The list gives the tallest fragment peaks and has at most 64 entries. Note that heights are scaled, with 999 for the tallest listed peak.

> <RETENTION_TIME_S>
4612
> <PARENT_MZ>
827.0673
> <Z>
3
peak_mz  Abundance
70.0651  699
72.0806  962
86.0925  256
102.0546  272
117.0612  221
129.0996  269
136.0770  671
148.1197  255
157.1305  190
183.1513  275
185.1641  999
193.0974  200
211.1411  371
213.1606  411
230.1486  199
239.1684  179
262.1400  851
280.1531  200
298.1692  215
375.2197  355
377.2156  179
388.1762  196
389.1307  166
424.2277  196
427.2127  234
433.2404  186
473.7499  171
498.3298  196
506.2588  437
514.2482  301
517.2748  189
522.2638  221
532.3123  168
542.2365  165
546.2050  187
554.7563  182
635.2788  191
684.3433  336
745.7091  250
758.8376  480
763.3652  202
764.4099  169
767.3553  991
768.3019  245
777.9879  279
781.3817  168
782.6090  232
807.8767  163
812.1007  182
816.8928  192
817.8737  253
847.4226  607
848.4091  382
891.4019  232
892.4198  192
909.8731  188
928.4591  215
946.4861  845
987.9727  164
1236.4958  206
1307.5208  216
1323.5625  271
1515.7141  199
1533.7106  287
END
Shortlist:
- IVADEVGYVPLSEDTQQEMLDK, 90%
PTMs: none; Calculated mass: 2478.1836 Da; Error: -1.4 ppm; Bond coverage: 9 of 21; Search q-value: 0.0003; Protein: Phosphate ABC transporter periplasmic substrate-binding protein (pstS2, I3R759); Organism: Haloferax mediterranei; Residues the ladder does not order: I1-V2, A3-G7, P10-L11, S12-Q16, Q17-E18, D21-K22
Ion assignments: 70.0651 (imm P), 72.0806 (imm V), 102.0546 (imm E), 136.0770 (imm Y), 185.1641 (a2), 213.1606 (b2), 262.1400 (y2), 375.2197 (y3), 506.2588 (y4), 684.3433 (b7), 758.8376 (y13-NH3++), 763.3652 (y6), 767.3553 (y13++), 807.8767 (y14-H2O++), 816.8928 (y14++), 847.4226 (b8), 928.4591 (b9-H2O), 946.4861 (b9), 1323.5625 (y11), 1515.7141 (y13-H2O), 1533.7106 (y13)

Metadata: The sample derives from Haloferax mediterranei ATCC 33500. Conditions of this sample: strain: R-4 (ATCC 33500); material: membrane fraction (detergent micelles); genotype: wild type; treatment: anaerobic with 50 mM nitrate (denitrifying); time: 6 days anaerobic incubation; medium: 20% salt water with 0.5% yeast extract; extract: Triton X-100 solubilised membrane proteins; method: reversed-phase peptide LC, positive ESI QTOF, Auto MS/MS. The proteins underwent trypsin digestion. The experiment used CID for fragmentation.